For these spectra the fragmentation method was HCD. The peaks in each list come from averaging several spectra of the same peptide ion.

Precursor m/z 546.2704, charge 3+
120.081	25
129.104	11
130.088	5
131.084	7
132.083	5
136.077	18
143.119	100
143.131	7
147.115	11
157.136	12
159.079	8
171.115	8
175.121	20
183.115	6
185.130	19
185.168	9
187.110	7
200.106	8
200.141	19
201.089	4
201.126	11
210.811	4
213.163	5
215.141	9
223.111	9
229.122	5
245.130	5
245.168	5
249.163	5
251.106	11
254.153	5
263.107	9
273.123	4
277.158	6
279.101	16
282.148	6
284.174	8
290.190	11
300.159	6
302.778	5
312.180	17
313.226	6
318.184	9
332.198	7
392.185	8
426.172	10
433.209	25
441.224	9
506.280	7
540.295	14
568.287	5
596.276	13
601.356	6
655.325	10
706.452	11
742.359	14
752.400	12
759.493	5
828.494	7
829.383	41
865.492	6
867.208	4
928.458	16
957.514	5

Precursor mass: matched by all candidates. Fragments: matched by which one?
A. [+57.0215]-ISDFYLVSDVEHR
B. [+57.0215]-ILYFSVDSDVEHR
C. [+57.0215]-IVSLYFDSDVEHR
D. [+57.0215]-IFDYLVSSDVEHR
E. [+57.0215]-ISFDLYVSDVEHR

(D)
Matches among the b and y ions: 7 for A, 7 for B, 7 for C, 12 for D and 7 for E.

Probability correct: 99%
Ion assignments: 175.121 [y1], 312.180 [y2], 441.224 [y3], 540.295 [y4], 655.325 [y5], 742.359 [y6], 829.383 [y7], 928.458 [y8], 171.115 [b1], 318.184 [b2], 433.209 [b3], 596.276 [b4], 143.119 [a1], 290.190 [a2], 568.287 [a4], 185.168 [int LV-CO], 187.110 [int VS], 201.126 [int VE-CO], 213.163 [int LV], 229.122 [int VE], 249.163 [int YL-CO], 251.106 [int DY-CO], 263.107 [int FD], 277.158 [int YL], 279.101 [int DY], 392.185 [int DYL], 426.172 [int FDY], 120.081 [imm F], 136.077 [imm Y]